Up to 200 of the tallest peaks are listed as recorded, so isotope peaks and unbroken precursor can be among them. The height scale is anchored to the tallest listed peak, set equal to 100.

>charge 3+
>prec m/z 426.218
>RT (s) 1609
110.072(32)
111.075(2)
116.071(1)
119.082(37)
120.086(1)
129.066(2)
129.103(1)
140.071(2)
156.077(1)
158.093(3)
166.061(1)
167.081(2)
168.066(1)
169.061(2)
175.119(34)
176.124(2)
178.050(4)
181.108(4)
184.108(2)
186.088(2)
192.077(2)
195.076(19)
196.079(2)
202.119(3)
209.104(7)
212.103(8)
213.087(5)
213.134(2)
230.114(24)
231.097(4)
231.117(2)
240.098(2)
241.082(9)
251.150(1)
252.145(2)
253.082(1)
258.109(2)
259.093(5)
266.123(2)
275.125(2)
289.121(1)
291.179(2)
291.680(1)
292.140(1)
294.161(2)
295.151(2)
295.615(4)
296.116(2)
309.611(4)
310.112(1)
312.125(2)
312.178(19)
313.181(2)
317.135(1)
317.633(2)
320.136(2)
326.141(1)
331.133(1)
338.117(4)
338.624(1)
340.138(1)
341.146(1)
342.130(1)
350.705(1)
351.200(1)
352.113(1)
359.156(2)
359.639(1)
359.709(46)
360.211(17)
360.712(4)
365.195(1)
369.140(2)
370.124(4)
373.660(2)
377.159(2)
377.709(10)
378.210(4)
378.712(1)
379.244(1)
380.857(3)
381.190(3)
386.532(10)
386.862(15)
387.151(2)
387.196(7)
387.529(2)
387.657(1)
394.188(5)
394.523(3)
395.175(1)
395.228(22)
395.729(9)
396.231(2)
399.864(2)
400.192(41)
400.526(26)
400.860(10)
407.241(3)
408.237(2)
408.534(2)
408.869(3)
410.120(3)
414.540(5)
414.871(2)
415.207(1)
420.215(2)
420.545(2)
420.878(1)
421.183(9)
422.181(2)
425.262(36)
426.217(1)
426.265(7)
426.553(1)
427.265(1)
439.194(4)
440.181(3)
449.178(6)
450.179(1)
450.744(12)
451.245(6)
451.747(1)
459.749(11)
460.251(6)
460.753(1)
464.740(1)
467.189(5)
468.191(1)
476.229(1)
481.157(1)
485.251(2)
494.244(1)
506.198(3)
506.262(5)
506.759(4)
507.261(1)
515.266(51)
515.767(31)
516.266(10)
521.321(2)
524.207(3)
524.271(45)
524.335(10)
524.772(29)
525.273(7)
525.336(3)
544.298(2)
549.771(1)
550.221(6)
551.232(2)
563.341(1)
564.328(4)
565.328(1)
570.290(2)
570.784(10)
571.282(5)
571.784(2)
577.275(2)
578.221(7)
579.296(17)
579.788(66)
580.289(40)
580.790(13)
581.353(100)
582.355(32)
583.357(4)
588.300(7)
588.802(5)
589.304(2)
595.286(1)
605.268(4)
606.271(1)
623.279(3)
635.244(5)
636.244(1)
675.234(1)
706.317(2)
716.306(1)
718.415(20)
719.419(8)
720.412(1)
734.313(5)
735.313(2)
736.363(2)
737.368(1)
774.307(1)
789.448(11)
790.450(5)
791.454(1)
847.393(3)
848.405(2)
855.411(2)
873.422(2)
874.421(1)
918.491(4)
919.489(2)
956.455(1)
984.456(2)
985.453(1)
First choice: TQEEAHGVLHR
Estimated confidence: 99%
Formula: C53H85N19O18 | Explained intensity: 65% | Source protein: Coagulation factor VII (F7, P08709) | Location: 47-57 | Taxon: Homo sapiens
Peaks accounted for: immonium H 110.07; immonium H M+1 111.08; y1-NH3+ 158.09; y1+ 175.12; y1+ M+1 176.12; internal AH-CO 181.11; a2+ 202.12; internal AH 209.10; b2-H2O+ 212.10; b2-NH3+ 213.09; y3++ 213.13; b2+ 230.11; internal EE-CO 231.10; b2+ M+1 231.12; internal QE-H2O 240.10; internal EE-H2O 241.08; internal LH 251.15; internal QE 258.11; internal EE 259.09; internal AHG 266.12; y5++ 291.18; y5++ M+1 291.68; y2-NH3+ 295.15; y2+ 312.18; y2+ M+1 313.18; b6-NH3++ 340.14; b3-H2O+ 341.15; b3-NH3+ 342.13; y6-NH3++ 351.20; b3+ 359.16; y6++ 359.71; y6++ M+1 360.21; y6++ M+2 360.71; internal AHGV 365.20; internal QEE-H2O 369.14; b7++ 377.16; internal QEE 387.15; y7++ 395.23; y7++ M+1 395.73; y7++ M+2 396.23; internal HGVL 407.24; y3-NH3+ 408.24; prec-H2O+++ 420.22; prec-H2O+++ M+1 420.55; prec-H2O+++ M+2 420.88; prec+++ 426.22; prec+++ M+1 426.55; y8-H2O++ 450.74; y8-H2O++ M+1 451.25; y8-H2O++ M+2 451.75; y8++ 459.75; y8++ M+1 460.25; y8++ M+2 460.75; internal EEAH 467.19; internal EEAH M+1 468.19; y9-H2O++ 515.27; y9-H2O++ M+1 515.77; y9-H2O++ M+2 516.27; y9++ 524.27; y4+ 524.34; y9++ M+1 524.77; y9++ M+2 525.27; y4+ M+1 525.34; y5-NH3+ 564.33; y5-NH3+ M+1 565.33; y10-H2O++ 579.30; y10-NH3++ 579.79; y10-NH3++ M+1 580.29; y10-NH3++ M+2 580.79; y5+ 581.35; y5+ M+1 582.36; y5+ M+2 583.36; y10++ 588.30; y10++ M+1 588.80; y10++ M+2 589.30; y6+ 718.42; y6+ M+1 719.42; y7+ 789.45; y7+ M+1 790.45; y7+ M+2 791.45; y8+ 918.49; y8+ M+1 919.49

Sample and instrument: The sample originates from Homo sapiens. The data were collected using HCD fragmentation.